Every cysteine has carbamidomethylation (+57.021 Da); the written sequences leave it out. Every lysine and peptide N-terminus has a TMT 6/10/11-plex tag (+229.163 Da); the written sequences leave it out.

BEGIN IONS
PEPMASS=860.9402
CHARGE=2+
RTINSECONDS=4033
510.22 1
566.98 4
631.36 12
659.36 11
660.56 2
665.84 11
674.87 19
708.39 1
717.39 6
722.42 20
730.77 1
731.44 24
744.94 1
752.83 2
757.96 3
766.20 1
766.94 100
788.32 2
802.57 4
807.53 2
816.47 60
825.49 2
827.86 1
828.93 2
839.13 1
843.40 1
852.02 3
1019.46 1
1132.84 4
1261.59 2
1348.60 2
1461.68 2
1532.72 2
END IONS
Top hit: RGTDECAIESIAVA - 99%
Modified residues: only the fixed ones
Elemental formula: C68[13C]4H122N19[15N]O26S
Precursor mass error: -0.3 ppm
Intensity explained: 89%
Bonds covered: 8 of 13
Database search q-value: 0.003
Source protein: Dipeptidyl peptidase 1 (CTSC, P53634)
Taxon: Homo sapiens
Termini: one end was not made by the enzyme
Order not shown by the fragments: R1-D4, E5-A7
Identified fragments: b8++ (566.98); a4+ (631.36); b4+ (659.36); b10-H2O++ (665.84); b10++ (674.87); b11-H2O++ (722.42); b11++ (731.44); b12-H2O++ (757.96); b12++ (766.94); b13++ (816.47); precursor-H2O++ (852.02); b7+ (1019.46); b9+ (1261.59); b10+ (1348.60); b11+ (1461.68); b12+ (1532.72)

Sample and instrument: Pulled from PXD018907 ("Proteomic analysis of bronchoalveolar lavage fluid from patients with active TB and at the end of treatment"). This one is from Homo sapiens. Proteins were proteolysed with trypsin. Instrument and fragmentation method: Orbitrap Fusion Lumos, CID. The fragment scans are low resolution (about ±0.5 m/z).